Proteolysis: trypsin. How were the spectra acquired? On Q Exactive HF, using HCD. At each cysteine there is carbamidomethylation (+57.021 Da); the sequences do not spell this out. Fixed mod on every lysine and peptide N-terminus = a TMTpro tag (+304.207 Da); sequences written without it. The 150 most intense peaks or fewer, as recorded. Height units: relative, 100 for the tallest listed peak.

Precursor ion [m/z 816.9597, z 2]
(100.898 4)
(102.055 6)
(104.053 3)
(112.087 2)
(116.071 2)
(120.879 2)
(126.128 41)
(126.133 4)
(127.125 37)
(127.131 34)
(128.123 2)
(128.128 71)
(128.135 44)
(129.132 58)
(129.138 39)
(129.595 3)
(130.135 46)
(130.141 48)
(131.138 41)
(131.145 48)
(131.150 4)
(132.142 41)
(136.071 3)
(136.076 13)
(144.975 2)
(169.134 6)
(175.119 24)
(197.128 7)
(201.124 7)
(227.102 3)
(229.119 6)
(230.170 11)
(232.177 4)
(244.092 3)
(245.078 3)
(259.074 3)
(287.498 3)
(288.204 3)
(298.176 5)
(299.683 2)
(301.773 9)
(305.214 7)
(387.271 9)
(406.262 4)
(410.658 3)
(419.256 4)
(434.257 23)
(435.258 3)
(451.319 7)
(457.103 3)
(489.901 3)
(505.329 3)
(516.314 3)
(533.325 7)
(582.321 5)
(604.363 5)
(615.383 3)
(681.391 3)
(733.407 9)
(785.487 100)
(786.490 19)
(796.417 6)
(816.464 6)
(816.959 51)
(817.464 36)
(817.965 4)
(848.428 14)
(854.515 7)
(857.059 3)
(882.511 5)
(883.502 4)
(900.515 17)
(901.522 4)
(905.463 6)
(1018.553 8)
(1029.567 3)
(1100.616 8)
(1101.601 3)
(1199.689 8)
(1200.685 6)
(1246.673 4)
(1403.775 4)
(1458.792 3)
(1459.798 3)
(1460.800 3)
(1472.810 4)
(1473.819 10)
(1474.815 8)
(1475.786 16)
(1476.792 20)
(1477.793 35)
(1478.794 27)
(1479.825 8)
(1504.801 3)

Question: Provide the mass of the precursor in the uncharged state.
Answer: 1631.905 Da, where the mass equals 2 times (m/z − 1.00728).

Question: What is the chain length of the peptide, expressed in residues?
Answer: Residue count: 12.

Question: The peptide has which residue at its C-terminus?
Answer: Residue: arginine (R).

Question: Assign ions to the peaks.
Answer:
102.055 imm. E
112.087 imm. R-NH3
126.128 reporter
126.133 reporter
127.125 reporter
127.131 reporter
128.123 reporter
128.128 reporter
128.135 reporter
129.132 reporter
129.138 reporter
130.135 reporter
130.141 reporter
131.138 reporter
131.145 reporter
131.150 reporter
132.142 reporter
175.119 y1
201.124 int(VE-CO)
229.119 int(VE)
245.078 int(EN[+0.9840])
288.204 y2
305.214 whole tag
387.271 y3
406.262 a1
434.257 b1
435.258 b1 iso1
505.329 a2
516.314 y4
533.325 b2
604.363 b3
615.383 y5
733.407 b4
785.487 y7
786.490 y7 iso1
816.959 precursor++
817.464 precursor++ iso1
817.965 precursor++ iso2
848.428 b5
882.511 y8-H2O
883.502 y8-NH3
900.515 y8
901.522 y8 iso1
905.463 b6
1018.553 b7
1029.567 y9
1458.792 b11
1459.798 b11 iso1
1460.800 b11 iso2

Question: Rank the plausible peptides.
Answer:
1. EVAEN[+0.9840]GLVEVLR - 99%